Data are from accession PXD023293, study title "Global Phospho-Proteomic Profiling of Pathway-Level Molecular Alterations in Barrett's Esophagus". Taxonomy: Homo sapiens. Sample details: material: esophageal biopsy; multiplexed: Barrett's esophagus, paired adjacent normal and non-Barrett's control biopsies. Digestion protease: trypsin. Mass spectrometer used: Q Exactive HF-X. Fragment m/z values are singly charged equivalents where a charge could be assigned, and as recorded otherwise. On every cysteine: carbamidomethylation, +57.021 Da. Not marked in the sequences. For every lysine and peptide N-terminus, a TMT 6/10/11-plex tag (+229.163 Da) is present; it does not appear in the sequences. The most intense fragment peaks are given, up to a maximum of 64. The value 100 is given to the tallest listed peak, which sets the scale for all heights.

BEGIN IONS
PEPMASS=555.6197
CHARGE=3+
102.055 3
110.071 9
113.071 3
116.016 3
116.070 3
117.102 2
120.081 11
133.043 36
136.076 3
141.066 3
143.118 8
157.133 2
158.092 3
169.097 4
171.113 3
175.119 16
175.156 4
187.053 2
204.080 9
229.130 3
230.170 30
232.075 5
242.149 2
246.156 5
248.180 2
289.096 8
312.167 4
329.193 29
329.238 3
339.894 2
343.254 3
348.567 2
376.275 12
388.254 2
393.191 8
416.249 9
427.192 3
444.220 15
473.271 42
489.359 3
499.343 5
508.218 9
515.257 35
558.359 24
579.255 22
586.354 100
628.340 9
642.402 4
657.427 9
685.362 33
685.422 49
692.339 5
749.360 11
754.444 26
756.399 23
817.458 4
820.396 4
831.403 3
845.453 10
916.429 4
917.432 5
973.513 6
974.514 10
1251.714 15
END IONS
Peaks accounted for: y1 +R (175.119); y2 +A (246.156); y3 +M[Oxidation] (393.191); y4 +D (508.218); y5 +A (579.255); y6 +L (692.339); y7 +G (749.360); y8 +A (820.396); b1 +W (416.249); b2 +G (473.271); b3 +L (586.354); b4 +V (685.422); b5 +C (845.453); b7 +AG (973.513); y1-NH3 (158.092); y2-NH3 (229.130); y3-CH4SO (329.193); y4-CH4SO (444.220); y5-CH4SO (515.257); y6-CH4SO (628.340); y7-CH4SO (685.362); y8-CH4SO (756.399); y9-CH4SO (916.429); a1 (388.254); a3 (558.359); a4 (657.427); a5 (817.458); internal-GL-CO (143.118); internal-GL (171.113); internal-CA-CO (204.080); internal-CA (232.075); internal-AGL (242.149); internal-CAG (289.096); imm C(cam) (133.043); cleaved tag (230.170)
Best candidate: WGLVCAGLADM[Oxidation]AR
Posterior probability: 99%
Precursor error: -0.3 ppm; Share of listed intensity explained: 79%; Cleavages seen: 12 of 12; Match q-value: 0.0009; Protein: Mitochondrial pyruvate carrier 2 (MPC2, O95563); Protein's organism: Homo sapiens; Observed mass: 1663.837 Da; Order not shown by the fragments: none